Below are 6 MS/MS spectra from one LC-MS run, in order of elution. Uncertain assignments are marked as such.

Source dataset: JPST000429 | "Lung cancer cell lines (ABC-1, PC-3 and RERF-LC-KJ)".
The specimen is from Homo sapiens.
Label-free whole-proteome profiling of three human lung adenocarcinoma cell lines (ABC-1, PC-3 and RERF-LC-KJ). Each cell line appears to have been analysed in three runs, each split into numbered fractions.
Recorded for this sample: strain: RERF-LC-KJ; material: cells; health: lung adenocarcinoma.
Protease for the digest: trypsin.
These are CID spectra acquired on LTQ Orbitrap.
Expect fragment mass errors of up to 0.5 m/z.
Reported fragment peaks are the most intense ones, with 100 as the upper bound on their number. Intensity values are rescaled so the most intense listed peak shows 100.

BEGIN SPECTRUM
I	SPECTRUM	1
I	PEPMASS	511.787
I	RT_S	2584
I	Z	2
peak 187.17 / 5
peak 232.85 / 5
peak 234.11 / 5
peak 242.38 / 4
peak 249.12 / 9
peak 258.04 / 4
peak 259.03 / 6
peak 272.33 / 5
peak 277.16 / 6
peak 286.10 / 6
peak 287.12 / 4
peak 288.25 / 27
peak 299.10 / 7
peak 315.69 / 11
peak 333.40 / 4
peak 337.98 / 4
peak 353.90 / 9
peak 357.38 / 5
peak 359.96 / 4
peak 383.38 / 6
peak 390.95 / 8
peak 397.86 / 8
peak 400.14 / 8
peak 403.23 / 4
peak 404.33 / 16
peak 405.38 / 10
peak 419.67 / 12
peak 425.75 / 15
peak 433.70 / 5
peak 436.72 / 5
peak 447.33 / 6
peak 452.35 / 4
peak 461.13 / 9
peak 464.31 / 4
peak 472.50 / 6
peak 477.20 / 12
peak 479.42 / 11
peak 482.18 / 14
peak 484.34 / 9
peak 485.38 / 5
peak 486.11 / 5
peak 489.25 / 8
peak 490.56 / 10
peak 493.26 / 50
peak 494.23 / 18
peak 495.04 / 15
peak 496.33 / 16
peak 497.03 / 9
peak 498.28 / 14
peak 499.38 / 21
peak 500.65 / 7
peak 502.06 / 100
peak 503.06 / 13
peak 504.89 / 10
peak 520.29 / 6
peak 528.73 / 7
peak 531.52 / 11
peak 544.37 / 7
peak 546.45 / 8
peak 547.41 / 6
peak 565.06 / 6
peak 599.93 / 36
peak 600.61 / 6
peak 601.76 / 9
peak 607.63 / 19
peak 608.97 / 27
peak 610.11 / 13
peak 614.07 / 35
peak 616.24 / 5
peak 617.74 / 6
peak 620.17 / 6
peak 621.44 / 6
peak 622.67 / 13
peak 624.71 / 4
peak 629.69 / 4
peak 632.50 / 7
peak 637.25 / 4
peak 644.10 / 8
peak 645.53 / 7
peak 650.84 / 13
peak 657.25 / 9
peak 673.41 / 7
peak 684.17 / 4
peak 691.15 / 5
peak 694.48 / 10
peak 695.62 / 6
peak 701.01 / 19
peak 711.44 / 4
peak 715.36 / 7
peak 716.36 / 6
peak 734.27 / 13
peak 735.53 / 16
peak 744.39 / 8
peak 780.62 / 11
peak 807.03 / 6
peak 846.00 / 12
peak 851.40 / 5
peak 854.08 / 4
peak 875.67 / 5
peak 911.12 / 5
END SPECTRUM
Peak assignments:
272.33 y2 +PR
735.53 y7
187.17 b2 +GE
288.25 b3 +T
498.28 b5 +LP
694.48 b7 +VP
383.38 b4-H2O
695.62 b7 M+1
Interpretation: GETLPVPGPR
Reliability: 0.75
Not ruled out: none close

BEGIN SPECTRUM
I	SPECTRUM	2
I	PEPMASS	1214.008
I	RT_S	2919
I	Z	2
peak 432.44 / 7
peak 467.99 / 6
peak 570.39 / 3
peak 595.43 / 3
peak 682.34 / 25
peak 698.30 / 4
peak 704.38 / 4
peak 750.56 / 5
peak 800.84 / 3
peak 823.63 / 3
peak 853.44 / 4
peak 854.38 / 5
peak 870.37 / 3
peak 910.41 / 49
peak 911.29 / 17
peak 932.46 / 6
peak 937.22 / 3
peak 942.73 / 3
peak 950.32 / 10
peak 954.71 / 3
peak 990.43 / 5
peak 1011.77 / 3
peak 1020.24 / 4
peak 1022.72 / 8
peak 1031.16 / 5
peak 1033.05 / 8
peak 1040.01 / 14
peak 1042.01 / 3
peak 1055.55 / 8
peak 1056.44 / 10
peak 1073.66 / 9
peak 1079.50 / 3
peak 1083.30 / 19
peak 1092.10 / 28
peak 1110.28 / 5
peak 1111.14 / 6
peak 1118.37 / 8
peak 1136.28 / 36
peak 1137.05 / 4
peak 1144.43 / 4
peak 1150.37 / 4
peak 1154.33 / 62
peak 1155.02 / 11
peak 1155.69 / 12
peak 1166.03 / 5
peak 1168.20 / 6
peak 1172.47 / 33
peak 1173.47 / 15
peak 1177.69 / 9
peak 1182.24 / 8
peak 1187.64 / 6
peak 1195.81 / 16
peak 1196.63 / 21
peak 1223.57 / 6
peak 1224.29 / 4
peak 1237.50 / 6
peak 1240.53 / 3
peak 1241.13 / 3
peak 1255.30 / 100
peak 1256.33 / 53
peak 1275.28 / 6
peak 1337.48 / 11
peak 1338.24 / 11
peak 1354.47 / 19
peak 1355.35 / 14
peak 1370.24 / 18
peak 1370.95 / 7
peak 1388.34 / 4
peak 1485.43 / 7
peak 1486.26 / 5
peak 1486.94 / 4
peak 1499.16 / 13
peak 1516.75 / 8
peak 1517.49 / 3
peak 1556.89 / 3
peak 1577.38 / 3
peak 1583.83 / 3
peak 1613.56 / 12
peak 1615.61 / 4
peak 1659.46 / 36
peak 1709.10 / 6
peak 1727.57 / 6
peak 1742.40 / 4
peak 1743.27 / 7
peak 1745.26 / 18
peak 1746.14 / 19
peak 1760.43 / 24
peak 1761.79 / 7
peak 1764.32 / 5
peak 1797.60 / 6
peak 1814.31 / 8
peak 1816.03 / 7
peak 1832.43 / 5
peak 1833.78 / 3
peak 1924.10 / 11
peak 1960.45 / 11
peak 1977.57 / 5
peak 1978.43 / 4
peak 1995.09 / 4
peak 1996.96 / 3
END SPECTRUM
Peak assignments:
682.34 y6
853.44 y8 +GN
910.41 y9 +G
1255.30 y12 +SEE
1354.47 y13 +V
1485.43 y14 +M
1659.46 y15 +C[+71.0371]
1760.43 y16 +T
1092.10 y20²⁺
1172.47 b10
1388.34 b12 +SE
1517.49 b13 +E
1832.43 b17
1150.37 y11-H2O
1237.50 y12-H2O
1337.48 y13-NH3
1154.33 b10-H2O
1370.24 b12-H2O
1613.56 b15-H2O
1727.57 b16-H2O
1977.57 b18-H2O
1144.43 a10
911.29 y9 M+1
1173.47 b10 M+1
1256.33 y12 M+1
1355.35 y13 M+1
1486.26 y14 M+1
1978.43 b18-H2O M+1
Interpretation: EDTGTYTC[+71.0371]MVSEEGGNSYGEVK
Reliability: 0.90
Not ruled out: none close

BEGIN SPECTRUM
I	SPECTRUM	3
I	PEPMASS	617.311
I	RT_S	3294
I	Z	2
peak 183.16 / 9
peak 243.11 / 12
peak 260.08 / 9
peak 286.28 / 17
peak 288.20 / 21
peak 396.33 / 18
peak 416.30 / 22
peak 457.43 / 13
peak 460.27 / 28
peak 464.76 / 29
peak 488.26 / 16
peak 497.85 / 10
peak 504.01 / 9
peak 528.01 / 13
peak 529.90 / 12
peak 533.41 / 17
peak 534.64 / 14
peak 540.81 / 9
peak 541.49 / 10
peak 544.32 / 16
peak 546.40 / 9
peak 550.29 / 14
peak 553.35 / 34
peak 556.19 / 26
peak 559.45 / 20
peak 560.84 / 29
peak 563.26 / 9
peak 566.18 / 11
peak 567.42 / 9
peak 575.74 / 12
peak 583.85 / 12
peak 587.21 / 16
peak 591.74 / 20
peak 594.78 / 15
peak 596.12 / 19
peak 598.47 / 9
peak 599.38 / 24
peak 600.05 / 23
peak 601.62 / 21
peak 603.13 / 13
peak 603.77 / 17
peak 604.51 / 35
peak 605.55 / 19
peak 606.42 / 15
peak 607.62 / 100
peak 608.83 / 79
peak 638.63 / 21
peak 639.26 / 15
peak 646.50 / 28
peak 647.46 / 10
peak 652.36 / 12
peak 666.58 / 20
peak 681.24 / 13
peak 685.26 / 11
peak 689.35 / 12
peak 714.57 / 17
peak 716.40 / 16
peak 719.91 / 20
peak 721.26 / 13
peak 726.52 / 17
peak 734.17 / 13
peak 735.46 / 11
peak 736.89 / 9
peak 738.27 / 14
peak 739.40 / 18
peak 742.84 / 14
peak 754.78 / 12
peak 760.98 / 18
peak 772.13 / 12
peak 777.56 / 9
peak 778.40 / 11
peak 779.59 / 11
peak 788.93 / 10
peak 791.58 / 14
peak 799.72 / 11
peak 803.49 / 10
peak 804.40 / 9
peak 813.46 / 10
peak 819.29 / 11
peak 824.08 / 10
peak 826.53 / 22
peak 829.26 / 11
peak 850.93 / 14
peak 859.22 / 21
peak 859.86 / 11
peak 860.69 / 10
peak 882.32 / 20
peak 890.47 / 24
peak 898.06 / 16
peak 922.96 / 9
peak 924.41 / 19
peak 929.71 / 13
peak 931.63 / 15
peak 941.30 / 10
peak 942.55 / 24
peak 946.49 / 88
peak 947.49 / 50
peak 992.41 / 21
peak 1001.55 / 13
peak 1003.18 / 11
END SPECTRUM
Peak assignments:
460.27 y4
559.45 y5 +V
946.49 y8 +SWN
260.08 a2
288.20 y2 or b2
947.49 y8 M+1
Interpretation: IC[+71.0371]SWNVDGLR
Reliability: 0.90
Not ruled out: none close

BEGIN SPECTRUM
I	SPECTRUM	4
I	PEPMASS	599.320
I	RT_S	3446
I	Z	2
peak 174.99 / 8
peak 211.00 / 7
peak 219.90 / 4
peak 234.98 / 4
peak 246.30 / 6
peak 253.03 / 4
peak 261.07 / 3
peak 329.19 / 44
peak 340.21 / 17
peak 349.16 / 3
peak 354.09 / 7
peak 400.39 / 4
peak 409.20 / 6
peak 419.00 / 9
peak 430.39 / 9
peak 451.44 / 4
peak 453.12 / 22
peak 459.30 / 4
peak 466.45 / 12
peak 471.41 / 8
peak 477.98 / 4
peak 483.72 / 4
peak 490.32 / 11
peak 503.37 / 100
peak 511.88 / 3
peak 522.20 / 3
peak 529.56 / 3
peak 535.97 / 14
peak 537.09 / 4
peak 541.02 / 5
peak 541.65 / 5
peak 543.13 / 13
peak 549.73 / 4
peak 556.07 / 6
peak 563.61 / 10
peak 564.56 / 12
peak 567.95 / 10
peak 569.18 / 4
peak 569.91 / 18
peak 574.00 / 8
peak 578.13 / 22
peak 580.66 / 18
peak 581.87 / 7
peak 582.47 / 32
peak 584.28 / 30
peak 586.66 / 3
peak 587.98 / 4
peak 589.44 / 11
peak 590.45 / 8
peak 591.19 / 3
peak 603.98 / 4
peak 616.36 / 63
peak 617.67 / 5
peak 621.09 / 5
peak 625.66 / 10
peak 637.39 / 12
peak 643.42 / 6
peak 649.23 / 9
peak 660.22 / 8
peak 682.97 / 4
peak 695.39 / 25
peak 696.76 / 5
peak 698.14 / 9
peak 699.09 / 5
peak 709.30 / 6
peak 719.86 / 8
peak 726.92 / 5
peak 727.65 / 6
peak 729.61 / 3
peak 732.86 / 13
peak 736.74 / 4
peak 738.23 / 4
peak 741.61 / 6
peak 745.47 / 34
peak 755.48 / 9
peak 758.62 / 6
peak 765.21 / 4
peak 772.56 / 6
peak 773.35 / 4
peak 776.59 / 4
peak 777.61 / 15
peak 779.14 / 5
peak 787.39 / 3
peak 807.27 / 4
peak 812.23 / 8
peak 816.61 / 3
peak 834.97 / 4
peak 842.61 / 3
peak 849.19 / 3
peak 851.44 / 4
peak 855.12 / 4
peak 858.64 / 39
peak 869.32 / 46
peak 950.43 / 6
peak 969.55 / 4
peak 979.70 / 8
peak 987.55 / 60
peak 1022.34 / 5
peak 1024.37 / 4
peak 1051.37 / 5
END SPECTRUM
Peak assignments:
174.99 y1 +R
329.19 y3 +PG
503.37 y4 +C[+71.0371]
616.36 y5 +L
745.47 y6 +E
858.64 y7 +L
987.55 y8 +E
340.21 b3 +PLE
453.12 b4 +L
582.47 b5 +E
695.39 b6 +L
869.32 b7 +C[+71.0371]
969.55 y8-H2O
851.44 b7-H2O
Interpretation: PLELELC[+71.0371]PGR
Reliability: 0.90
Not ruled out: none close

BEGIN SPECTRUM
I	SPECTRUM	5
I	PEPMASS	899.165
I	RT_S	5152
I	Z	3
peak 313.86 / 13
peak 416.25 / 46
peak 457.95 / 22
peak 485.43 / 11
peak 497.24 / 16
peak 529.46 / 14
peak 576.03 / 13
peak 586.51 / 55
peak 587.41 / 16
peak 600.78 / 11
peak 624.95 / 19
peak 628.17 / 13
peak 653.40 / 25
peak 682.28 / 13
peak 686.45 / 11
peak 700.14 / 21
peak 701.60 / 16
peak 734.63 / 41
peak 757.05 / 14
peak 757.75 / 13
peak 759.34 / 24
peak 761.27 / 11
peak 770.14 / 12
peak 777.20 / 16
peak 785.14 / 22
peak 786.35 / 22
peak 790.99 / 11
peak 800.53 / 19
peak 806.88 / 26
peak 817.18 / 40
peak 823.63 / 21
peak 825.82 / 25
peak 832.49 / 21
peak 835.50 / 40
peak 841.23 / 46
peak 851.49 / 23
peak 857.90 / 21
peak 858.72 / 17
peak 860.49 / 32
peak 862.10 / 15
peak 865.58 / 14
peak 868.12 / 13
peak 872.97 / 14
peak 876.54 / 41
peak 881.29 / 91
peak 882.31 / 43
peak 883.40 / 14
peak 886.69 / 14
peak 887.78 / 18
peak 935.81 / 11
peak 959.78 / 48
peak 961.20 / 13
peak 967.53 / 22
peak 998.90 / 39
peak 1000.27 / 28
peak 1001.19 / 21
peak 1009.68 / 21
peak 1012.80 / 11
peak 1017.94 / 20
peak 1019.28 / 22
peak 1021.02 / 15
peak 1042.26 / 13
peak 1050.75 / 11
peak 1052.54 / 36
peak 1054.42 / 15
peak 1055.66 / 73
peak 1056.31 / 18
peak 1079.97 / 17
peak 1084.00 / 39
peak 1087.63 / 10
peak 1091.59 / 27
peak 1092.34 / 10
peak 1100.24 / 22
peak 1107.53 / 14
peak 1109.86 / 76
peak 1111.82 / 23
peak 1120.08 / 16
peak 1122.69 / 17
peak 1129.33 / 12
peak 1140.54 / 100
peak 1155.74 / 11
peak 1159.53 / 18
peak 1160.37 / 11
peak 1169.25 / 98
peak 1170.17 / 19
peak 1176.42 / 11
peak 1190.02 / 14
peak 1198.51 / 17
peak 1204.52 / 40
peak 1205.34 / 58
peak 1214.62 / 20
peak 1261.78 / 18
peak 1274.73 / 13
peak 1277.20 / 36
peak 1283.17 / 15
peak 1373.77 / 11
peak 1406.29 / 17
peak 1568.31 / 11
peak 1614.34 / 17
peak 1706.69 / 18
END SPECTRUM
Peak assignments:
416.25 y4
529.46 y5 +L
586.51 y6 +G
1055.66 y10
1021.02 y19²⁺
1100.24 y21²⁺ +GT
1277.20 y24²⁺ +QLI
497.24 b5
757.05 b15²⁺
998.90 b19²⁺
1084.00 b21²⁺ +LG
1169.25 b23²⁺ +LG
1204.52 b24²⁺ +A
876.54 b17-H2O²⁺
1140.54 b22²⁺ or b11-H2O
587.41 y6 M+1
Interpretation: AAQLIGTC[+71.0371]SQNVAAIQEQVLGLGALR
Reliability: 0.90
Not ruled out: none close

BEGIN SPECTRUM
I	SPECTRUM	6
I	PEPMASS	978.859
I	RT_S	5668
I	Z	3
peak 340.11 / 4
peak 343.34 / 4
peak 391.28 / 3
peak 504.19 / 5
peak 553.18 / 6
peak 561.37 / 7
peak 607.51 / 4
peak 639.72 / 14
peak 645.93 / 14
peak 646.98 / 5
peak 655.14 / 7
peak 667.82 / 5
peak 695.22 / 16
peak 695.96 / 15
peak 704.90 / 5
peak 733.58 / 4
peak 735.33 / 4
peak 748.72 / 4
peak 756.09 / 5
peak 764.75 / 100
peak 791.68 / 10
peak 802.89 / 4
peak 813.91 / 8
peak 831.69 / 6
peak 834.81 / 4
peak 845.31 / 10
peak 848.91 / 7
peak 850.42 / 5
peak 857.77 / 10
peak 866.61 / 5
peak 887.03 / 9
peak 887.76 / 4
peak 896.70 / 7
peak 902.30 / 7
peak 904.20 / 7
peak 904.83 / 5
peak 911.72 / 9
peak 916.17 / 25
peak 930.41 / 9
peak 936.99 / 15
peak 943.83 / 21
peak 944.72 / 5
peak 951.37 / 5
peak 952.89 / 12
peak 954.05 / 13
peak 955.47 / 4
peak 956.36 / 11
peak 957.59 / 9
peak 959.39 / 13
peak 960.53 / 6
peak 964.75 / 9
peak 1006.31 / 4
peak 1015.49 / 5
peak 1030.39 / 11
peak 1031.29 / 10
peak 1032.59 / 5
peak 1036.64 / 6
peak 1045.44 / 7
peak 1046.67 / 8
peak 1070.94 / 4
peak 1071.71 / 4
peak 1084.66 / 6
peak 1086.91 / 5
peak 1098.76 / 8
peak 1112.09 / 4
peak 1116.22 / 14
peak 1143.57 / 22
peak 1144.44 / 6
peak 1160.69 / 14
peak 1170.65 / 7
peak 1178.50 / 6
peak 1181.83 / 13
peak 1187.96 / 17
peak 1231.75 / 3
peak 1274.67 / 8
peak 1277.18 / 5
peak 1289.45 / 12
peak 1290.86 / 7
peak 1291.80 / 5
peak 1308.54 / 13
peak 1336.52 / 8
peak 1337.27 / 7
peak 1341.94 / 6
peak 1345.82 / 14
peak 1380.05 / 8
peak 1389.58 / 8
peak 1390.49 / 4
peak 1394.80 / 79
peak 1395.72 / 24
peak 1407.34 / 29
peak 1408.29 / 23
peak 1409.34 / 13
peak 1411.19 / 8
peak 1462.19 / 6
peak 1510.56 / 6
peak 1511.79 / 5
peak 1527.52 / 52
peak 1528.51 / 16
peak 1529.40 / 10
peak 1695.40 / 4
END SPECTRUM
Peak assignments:
845.31 y8
1030.39 y10 +GQ
1143.57 y11 +L
1527.52 y14 +PC[+71.0371]I
764.75 y14²⁺
813.91 y15²⁺ +V
857.77 y16²⁺ +S
504.19 b5
1308.54 b12
952.89 b17²⁺
1045.44 b19²⁺ +GQ
1187.96 b22²⁺ +NGI
1394.80 b26²⁺
956.36 y9-NH3
1389.58 b13-H2O
695.22 b13-H2O²⁺
943.83 b17-H2O²⁺
1144.44 y11 M+1
1390.49 b13-H2O M+1
1528.51 y14 M+1
Interpretation: GLYGIKDDVFLSVPC[+71.0371]ILGQNGISDLVK
Reliability: 0.90
Not ruled out: none close